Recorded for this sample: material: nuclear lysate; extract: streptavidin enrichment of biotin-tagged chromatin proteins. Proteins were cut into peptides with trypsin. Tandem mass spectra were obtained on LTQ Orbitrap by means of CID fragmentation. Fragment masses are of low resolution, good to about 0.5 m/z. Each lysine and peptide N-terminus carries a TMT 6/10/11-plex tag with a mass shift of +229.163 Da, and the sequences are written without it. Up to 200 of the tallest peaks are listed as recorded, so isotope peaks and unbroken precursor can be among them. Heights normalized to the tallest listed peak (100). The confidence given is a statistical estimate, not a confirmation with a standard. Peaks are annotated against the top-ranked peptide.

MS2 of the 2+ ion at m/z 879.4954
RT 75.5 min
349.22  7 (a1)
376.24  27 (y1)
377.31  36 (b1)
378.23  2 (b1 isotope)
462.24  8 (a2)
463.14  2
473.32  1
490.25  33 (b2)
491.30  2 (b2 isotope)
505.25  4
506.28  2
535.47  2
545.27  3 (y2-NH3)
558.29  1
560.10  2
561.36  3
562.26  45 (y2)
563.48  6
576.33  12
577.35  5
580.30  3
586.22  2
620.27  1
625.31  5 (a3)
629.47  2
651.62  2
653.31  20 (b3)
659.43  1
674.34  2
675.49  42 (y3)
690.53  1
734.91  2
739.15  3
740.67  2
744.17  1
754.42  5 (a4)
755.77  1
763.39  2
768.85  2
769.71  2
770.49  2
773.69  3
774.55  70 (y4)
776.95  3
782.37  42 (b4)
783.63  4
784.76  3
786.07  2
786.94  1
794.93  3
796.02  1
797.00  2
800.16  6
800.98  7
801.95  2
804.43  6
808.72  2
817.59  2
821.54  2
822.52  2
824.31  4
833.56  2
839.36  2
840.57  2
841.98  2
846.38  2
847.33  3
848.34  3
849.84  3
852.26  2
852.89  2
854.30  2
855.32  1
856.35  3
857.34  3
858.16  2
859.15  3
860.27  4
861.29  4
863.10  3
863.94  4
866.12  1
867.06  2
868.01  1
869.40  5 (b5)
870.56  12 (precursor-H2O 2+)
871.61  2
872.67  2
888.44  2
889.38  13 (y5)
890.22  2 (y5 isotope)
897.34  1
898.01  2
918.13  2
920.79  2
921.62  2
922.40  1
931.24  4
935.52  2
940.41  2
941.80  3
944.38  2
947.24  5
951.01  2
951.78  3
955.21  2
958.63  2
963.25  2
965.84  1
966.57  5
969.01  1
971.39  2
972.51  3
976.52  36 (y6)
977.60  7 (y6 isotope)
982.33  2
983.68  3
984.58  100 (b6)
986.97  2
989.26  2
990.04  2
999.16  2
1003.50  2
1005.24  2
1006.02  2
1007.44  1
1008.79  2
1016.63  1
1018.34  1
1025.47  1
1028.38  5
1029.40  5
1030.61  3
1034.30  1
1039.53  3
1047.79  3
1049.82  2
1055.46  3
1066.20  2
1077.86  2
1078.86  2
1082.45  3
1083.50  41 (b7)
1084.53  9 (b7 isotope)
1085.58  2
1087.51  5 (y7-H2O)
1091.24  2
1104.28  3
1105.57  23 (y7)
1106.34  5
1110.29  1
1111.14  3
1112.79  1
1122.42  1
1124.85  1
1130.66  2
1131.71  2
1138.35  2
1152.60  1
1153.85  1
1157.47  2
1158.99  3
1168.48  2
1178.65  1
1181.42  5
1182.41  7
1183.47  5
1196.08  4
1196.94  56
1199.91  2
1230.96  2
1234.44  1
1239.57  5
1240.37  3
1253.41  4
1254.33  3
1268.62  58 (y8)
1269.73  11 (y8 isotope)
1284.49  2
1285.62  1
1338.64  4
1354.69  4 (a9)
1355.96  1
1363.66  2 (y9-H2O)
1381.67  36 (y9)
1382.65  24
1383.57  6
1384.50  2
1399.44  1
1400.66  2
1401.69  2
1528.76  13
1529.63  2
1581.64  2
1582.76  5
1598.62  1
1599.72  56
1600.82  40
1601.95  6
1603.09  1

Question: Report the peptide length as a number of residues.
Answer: 10 residues.

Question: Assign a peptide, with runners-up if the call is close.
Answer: FIYESDVLWK [99%]